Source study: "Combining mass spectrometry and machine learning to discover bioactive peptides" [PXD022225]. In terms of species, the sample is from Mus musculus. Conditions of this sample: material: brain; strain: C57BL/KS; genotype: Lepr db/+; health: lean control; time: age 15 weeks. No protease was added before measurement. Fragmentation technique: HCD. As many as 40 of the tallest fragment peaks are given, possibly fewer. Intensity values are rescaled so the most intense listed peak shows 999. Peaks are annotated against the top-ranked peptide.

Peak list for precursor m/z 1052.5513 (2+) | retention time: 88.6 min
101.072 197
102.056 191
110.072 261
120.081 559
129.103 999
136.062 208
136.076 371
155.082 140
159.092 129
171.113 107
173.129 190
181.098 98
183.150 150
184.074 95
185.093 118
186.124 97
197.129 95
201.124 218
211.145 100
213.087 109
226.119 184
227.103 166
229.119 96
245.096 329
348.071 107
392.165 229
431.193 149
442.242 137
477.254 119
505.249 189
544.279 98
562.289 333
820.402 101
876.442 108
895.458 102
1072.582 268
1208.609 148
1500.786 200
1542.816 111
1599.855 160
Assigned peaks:
120.081  immonium F
562.289  y5
245.096  b2
1072.582  y10
392.165  b3
1500.786  y14
102.056  immonium E
505.249  b4
1599.855  y15
431.193  int. PEGF
477.254  a4
1542.816  b14
876.442  b16-NH3²⁺
544.279  y5-H2O
181.098  b2-CH4SO
Best match: PM(ox)FIVNTNVPRASVPEGFL
Confidence: 90%
Elemental formula: C96H150N24O27S
Theoretical neutral mass: 2103.0823 Da
Matched intensity: 40%
Bonds covered: 6 of 18
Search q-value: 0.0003
Species: Mus musculus
Neutral mass: 2103.088 Da